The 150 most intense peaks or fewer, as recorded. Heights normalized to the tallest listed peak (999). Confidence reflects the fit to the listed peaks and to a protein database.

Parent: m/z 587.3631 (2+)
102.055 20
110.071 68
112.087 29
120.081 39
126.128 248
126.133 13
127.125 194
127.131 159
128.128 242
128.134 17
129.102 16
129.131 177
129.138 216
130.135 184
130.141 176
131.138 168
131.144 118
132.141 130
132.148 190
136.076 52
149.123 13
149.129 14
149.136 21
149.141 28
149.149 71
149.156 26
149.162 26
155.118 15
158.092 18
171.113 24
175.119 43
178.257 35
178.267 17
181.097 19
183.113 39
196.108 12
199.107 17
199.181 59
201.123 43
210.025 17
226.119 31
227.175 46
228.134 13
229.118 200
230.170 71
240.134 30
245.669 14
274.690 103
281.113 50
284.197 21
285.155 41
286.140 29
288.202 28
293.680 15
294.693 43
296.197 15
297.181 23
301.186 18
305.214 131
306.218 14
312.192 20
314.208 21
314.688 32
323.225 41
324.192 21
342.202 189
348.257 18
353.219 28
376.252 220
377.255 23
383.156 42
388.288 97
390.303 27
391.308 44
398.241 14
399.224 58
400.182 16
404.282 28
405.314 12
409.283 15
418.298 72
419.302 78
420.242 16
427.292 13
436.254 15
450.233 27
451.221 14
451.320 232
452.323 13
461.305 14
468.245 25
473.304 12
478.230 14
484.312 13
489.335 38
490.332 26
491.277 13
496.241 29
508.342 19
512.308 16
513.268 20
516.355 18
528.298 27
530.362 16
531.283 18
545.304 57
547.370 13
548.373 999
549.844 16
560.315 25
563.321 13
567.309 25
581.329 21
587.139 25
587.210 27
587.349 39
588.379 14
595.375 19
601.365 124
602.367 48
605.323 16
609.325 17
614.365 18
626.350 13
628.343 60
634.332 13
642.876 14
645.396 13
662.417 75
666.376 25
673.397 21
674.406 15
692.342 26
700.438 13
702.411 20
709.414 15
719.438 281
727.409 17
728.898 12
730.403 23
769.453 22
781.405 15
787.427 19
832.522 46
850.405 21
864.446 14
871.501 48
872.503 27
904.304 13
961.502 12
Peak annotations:
126.128 → reporter ion
126.133 → reporter ion
127.125 → reporter ion
127.131 → reporter ion
128.128 → reporter ion
128.134 → reporter ion
129.131 → reporter ion
129.138 → reporter ion
130.135 → reporter ion
130.141 → reporter ion
131.138 → reporter ion
131.144 → reporter ion
132.141 → reporter ion
132.148 → reporter ion
171.113 → LG internal
199.181 → LL-CO internal
201.123 → a2
227.175 → LL internal
229.118 → b2
284.197 → LLG internal
285.155 → LGN internal
305.214 → tag ion
306.218 → tag ion isotope
314.208 → a3
324.192 → b3-H2O
342.202 → b3
398.241 → LLGN internal
399.224 → DLLG internal
451.320 → y1
452.323 → y1 isotope
473.304 → y6(2+)
484.312 → a5
512.308 → b5
530.362 → y2-H2O
548.373 → y2
609.325 → b6-NH3
626.350 → b6
645.396 → y3-NH3
662.417 → y3
702.411 → y4-NH3
719.438 → y4
832.522 → y5
What it could be:
1. LDLLGNPK[+304.2071] (99%)
Molecular formula: C47[13C]7H93N11[15N]2O15
Monoisotopic mass: 1172.7090 Da
Backbone bonds with an ion: 6 of 7
Species: Mus musculus
Residues the ladder does not order: L1-D2

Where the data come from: Source species: Mus musculus. The sample: material: heart. The digesting enzyme was trypsin. Mass spectrometer: Orbitrap Fusion Lumos. Fragmentation method: HCD.